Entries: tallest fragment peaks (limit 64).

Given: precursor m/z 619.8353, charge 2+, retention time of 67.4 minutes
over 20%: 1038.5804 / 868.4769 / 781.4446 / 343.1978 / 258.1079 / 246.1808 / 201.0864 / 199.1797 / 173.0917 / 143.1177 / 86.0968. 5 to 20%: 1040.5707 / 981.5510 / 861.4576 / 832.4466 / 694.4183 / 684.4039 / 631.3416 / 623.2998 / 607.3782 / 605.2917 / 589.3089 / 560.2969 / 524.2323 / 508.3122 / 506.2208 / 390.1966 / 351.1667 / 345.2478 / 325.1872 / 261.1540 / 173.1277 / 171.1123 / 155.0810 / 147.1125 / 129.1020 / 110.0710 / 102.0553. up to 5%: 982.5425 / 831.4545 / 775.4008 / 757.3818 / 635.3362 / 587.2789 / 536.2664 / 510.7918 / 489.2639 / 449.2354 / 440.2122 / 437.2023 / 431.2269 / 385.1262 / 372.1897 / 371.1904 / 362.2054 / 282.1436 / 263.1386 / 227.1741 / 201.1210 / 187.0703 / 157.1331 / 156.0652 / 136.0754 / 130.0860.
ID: AEGLSSSVYVVK (0.99)
Calculated monoisotopic mass: 1237.6554 Da
Precursor error: +0.5 ppm
Bonds covered: 10 of 11
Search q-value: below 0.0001
Measured neutral mass: 1237.656 Da
Stretches of unproven order: A1-E2
Fragment ions: y8+ = 868.4769, a2+ = 173.0917, b3+ = 258.1079, b2+ = 201.0864, Imm-L/I = 86.0968, y10+ = 1038.5804, y7+ = 781.4446, a4+ = 343.1978, internal-GL-CO = 143.1177, y2+ = 246.1808, y4+ = 508.3122, Imm-E = 102.0553, y1-H2O+ = 129.1020, y1+ = 147.1125, y6+ = 694.4183, y3+ = 345.2478, internal-GL = 171.1123, y9+ = 981.5510, internal-LS-CO = 173.1277, y5+ = 607.3782, y1-NH3+ = 130.0860, internal-LS = 201.1210, y10-H2O++ = 510.7918, internal-VY = 263.1386, internal-SVYV = 449.2354, internal-EG = 187.0703, b4+ = 371.1904, Imm-Y = 136.0754, b5-H2O+ = 440.2122, internal-SSVY = 437.2023, internal-VYV = 362.2054
Likely co-fragmented peptide: LISC[Carbamidomethyl]HLGNGASIAAVEGGK/3 at m/z 618.66, with b2+ = 227.1741, y3+ = 261.1540, y4+ = 390.1966, y5+ = 489.2639, y7+ = 631.3416, y9+ = 831.4545

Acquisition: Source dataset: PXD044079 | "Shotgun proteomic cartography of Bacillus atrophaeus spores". Sampled organism(s): Bacillus atrophaeus ATCC 9372. Spore proteins briefly migrated on SDS-PAGE, excised as a single band, trypsin digested, and analysed by LC-MS/MS on a Q Exactive HF. Conditions of this sample: strain: ATCC 9372; material: spores; extract: SDS-PAGE single band, trypsin digest. Digestion was done with trypsin. The peptides were measured on Q Exactive HF.